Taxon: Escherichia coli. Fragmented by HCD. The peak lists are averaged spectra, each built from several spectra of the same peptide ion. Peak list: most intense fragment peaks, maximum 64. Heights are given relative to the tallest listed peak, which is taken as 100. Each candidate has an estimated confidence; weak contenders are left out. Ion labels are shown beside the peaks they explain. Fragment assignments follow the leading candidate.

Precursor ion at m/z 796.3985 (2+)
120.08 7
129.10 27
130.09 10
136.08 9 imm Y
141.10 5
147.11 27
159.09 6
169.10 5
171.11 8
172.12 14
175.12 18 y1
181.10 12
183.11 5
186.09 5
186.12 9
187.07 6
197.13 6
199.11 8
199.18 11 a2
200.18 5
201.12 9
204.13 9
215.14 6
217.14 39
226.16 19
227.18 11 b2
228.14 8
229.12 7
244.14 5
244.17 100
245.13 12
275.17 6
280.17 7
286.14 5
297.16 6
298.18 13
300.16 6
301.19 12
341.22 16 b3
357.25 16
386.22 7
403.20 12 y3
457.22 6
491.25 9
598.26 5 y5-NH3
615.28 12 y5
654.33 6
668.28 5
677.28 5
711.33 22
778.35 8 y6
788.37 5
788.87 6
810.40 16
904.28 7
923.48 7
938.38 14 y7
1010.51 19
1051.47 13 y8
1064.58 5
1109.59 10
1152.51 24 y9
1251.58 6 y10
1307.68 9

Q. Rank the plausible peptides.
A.
  LLNVTLC[+57.0215]YPDNNR (very high)

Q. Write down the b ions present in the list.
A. b2 and b3.

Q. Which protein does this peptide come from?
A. 1-acylglycerol-3-phosphate O-acyltransferase YihG (yihG, P32129), residues 231 to 243.